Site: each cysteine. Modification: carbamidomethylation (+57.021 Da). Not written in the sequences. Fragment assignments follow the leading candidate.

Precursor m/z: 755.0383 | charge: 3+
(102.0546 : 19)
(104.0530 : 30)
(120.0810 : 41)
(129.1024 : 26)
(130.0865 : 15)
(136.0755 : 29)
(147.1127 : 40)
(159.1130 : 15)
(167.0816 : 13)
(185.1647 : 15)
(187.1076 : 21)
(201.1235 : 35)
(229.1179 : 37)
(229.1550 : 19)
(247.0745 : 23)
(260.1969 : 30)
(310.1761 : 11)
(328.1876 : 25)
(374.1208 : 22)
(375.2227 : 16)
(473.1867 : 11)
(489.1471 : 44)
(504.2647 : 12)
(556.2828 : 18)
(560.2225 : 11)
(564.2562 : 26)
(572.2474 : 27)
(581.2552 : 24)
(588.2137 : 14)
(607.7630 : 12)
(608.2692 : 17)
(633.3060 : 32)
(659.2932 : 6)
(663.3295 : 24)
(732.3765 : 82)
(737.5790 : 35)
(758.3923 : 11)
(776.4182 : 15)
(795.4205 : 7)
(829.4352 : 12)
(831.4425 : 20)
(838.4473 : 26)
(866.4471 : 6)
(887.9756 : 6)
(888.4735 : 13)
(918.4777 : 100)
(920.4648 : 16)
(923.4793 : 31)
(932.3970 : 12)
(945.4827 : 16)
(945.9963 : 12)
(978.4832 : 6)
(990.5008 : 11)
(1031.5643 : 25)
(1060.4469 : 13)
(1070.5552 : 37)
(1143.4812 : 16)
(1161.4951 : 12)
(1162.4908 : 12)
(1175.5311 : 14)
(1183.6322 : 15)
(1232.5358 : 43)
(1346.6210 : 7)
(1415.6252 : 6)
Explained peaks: 147.11 y1, 260.20 y2, 375.22 y3, 504.26 y4, 633.31 y5, 732.38 y6, 831.44 y7, 918.48 y8, 1031.56 y9, 838.45 y15^2, 887.98 y16^2, 945.48 y17^2, 374.12 b3, 489.15 b4, 588.21 b5, 932.40 b8, 1060.45 b9, 1161.50 b10, 581.26 b10^2, 1232.54 b11, 129.10 y1-H2O, 130.09 y1-NH3, 829.44 y15-H2O^2, 1143.48 b10-H2O, 572.25 b10-H2O^2, 607.76 b11-H2O^2, 1415.63 b13-NH3, 560.22 a5, 159.11 VS-CO internal, 187.11 VS internal, 201.12 IS internal, 229.12 VE internal, 247.07 MD internal, 310.18 VVE-H2O internal, 328.19 VVE internal, 473.19 VEED internal, 102.05 Imm-E, 104.05 Imm-M, 608.27 b11-H2O^2 13C, 888.47 y16^2 13C, 1162.49 b10 13C
Shortlist:
- (pyro)-QMMDVSRTQTAISVVEEDLK: 99%
Modified residues: cyclisation to pyroglutamate on the N-terminus
Formula: C94H159N25O35S2
Share of listed intensity explained: 70%
Cleavages seen: 15 of 19
Source protein: Transport and Golgi organization protein 1 homolog (MIA3, Q5JRA6)
Location: 1453-1472
Protein's organism: Homo sapiens
Measured neutral mass: 2262.093 Da

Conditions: Material from Homo sapiens was analysed. Protein digestion was performed with trypsin. Fragment ions were generated by HCD.